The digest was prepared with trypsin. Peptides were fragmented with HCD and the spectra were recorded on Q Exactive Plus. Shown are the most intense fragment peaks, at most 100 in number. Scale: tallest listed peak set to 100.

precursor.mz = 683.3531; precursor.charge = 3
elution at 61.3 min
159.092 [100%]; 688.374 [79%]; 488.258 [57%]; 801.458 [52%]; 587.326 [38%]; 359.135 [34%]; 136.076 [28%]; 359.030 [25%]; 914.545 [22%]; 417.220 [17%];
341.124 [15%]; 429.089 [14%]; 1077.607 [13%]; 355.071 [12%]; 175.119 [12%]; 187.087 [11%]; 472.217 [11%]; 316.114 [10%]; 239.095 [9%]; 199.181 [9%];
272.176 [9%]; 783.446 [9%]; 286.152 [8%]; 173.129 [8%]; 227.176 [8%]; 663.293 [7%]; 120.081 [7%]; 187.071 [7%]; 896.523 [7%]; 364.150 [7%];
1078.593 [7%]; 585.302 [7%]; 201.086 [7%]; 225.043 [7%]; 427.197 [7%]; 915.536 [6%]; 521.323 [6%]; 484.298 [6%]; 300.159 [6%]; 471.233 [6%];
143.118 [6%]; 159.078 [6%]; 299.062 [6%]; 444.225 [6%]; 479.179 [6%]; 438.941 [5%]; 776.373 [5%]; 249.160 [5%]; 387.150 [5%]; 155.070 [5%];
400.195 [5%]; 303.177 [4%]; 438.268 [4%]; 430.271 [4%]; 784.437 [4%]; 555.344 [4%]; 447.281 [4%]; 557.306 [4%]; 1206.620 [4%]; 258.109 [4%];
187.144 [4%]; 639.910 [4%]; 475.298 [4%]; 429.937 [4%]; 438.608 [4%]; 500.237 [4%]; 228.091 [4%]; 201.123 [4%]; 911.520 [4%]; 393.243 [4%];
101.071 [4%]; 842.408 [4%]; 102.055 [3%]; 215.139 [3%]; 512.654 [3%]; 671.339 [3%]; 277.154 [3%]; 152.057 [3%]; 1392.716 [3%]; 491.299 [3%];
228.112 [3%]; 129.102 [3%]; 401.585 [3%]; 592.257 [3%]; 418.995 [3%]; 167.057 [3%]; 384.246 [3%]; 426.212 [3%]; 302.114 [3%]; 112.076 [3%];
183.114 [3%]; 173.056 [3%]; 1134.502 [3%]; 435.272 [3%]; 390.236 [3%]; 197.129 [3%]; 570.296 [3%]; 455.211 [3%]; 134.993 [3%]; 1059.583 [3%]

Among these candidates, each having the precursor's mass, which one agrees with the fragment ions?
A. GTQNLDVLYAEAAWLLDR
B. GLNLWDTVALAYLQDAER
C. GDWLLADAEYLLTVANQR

C. b and y ions matched to peaks: 2 for A, 1 for B and 16 for C.

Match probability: 99%
Peak identities:
ion	m/z
immonium W	159.092
y6	688.374
y4	488.258
y7	801.458
y5	587.326
b3	359.135
immonium Y	136.076
y8	914.545
y3	417.220
b3-H2O	341.124
y9	1077.607
y1	175.119
b4	472.217
DAE internal	316.114
LL-CO internal	199.181
y7-H2O	783.446
y2-NH3	286.152
TV-CO internal	173.129
LL internal	227.176
AD internal	187.071
y8-H2O	896.523
AEY internal	364.150
b5	585.302
AE internal	201.086
y4-NH3	471.233
AD-CO internal	159.078
a4	444.225
DAEY internal	479.179
YL-CO internal	249.160
ADAE internal	387.150
y3-NH3	400.195
y2	303.177
y7-NH3	784.437
a5	557.306
ADA internal	258.109
LT-CO internal	187.144
TV internal	201.123
immonium Q	101.071
b8	842.408
immonium E	102.055
LT internal	215.139
YL internal	277.154
y12	1392.716
DW internal	302.114
TV-H2O internal	183.114
b2	173.056
b10	1134.502
YLL internal	390.236
LT-H2O internal	197.129
y5-NH3	570.296